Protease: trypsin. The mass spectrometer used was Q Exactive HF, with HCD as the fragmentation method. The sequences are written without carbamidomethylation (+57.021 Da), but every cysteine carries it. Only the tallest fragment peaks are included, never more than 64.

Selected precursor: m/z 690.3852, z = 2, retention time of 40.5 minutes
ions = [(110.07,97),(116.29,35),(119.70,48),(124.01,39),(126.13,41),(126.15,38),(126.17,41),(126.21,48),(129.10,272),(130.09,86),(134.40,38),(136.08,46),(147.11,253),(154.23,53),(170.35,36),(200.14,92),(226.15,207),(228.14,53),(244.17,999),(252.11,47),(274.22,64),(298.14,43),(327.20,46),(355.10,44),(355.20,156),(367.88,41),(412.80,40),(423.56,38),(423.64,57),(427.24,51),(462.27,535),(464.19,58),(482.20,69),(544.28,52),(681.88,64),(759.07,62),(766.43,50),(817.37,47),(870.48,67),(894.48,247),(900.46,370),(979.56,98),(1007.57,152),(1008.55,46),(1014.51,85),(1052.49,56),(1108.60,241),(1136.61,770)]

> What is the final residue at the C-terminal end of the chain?
Residue: lysine (K).

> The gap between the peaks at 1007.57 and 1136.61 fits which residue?
The two peaks differ by 129.04; this matches glutamate (E), residue mass 129.04.

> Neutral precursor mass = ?
That works out to 1378.756 Da: (m/z − 1.00728) × 2.

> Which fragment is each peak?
[(147.11, "y1 +K"), (244.17, "y2 +P"), (427.24, "b4"), (766.43, "b7 +PLE"), (894.48, "b8 +Q"), (1007.57, "b9 +I"), (1136.61, "b10 +E"), (129.10, "y1-H2O"), (130.09, "y1-NH3"), (226.15, "y2-H2O"), (355.20, "y3-H2O"), (681.88, "precursor-NH3^2")]

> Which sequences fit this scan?
  VNGRPLEQIEPK (99%)

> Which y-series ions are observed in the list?
y1 and y2.

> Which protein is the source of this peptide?
Small ribosomal subunit protein uS9 (RpS16, Q9W237), residues 36 to 47.

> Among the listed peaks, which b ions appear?
b4, b7, b8, b9 and b10.